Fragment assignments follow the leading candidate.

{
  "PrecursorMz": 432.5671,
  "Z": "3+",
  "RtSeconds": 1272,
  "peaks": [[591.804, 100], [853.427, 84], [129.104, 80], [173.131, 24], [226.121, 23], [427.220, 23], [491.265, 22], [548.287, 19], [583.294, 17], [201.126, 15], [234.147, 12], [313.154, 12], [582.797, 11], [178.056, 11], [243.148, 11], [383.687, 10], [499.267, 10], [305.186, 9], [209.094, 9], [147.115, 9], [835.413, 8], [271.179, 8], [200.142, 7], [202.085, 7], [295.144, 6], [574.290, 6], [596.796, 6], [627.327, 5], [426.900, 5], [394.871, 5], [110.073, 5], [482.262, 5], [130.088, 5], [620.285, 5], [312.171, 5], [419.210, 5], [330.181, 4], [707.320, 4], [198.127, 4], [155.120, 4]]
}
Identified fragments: 147.115 (y1) | 234.147 (y2) | 305.186 (y3) | 499.267 (y5) | 627.327 (y6) | 853.427 (y8) | 427.220 (y8 2+) | 491.265 (y9 2+) | 548.287 (y10 2+) | 591.804 (y11 2+) | 394.871 (y11 3+) | 201.126 (b2) | 129.104 (y1-H2O) | 130.088 (y1-NH3) | 835.413 (y8-H2O) | 482.262 (y9-H2O 2+) | 582.797 (y11-H2O 2+) | 583.294 (y11-NH3 2+) | 419.210 (b8-NH3 2+) | 173.131 (a2) | 202.085 (internal SN) | 243.148 (internal NK) | 312.171 (internal SNK-H2O) | 330.181 (internal SNK) | 620.285 (internal PEQGHA) | 110.073 (imm H)
Potential peptides: {"LSNKPEQGHASK": 0.99}
Modified residues: none | Molecular formula: C54H90N18O19 | Error: +12.7 ppm | Bond coverage: 9 of 11 | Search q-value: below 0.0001 | Observed mass: 1294.679 Da | Order not shown by the fragments: P5-E6, G8-H9

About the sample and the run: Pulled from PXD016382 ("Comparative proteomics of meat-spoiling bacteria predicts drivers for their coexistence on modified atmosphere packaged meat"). Proteins were cut into peptides with trypsin. Instrument: Q Exactive HF-X; fragmentation: HCD.